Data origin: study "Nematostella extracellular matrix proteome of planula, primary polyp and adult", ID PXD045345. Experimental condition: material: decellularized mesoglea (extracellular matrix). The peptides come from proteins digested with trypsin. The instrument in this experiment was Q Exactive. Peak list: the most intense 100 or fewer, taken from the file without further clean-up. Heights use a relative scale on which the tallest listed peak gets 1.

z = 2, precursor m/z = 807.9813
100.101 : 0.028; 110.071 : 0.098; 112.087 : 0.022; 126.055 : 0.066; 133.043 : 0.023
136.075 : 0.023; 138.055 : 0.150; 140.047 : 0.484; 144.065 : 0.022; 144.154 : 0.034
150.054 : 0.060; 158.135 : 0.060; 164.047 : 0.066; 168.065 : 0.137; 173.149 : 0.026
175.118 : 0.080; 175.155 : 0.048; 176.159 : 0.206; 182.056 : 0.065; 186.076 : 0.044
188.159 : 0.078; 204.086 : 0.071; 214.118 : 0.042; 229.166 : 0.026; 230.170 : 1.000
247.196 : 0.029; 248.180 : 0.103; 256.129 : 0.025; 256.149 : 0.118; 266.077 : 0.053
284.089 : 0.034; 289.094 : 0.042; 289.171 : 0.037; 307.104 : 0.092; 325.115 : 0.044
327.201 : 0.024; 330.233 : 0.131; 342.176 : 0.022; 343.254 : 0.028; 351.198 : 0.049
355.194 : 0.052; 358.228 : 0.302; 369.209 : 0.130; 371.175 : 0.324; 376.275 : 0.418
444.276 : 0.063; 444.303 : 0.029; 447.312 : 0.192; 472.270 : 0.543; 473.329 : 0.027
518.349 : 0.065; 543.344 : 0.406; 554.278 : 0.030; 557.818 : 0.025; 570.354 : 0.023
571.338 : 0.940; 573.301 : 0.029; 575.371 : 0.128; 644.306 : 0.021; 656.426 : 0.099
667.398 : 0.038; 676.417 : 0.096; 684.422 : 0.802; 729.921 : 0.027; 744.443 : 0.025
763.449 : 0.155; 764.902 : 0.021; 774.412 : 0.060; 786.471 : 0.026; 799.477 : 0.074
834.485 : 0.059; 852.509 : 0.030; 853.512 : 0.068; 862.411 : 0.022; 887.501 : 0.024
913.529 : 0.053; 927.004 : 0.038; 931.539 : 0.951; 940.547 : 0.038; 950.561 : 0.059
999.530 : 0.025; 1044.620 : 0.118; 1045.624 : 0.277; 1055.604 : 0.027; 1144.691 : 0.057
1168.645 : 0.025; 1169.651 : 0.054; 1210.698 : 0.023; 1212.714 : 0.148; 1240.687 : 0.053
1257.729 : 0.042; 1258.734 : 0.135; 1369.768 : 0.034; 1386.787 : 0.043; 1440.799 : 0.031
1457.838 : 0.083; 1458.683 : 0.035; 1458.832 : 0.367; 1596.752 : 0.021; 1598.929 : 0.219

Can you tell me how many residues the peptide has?
12 residues.

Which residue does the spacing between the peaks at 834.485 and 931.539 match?
The step is 97.054; proline (P) has residue mass 97.053 and matches it.

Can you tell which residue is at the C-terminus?
K = lysine.

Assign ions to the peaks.
int. NV = 214.118 | whole tag = 230.170 | int. PAS = 256.129 | int. NVI = 327.201 | a1 = 330.233 | b1 = 358.228 | y1 = 376.275 | a2 = 444.276 | y2 = 447.312 | b2 = 472.270 | y3 = 518.349 | a3 = 543.344 | b3 = 571.338 | y4 = 575.371 | a4 = 656.426 | b4-NH3 = 667.398 | y5 = 676.417 | b4 = 684.422 | y6 = 763.449 | y7 = 834.485 | b6 = 852.509 | y8-H2O = 913.529 | y8 = 931.539 | y9 = 1044.620 | b10 = 1168.645 | y11 = 1257.729

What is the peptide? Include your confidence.
[TMT6plex]-QNVIPASTGAAK[TMT6plex] [0.99]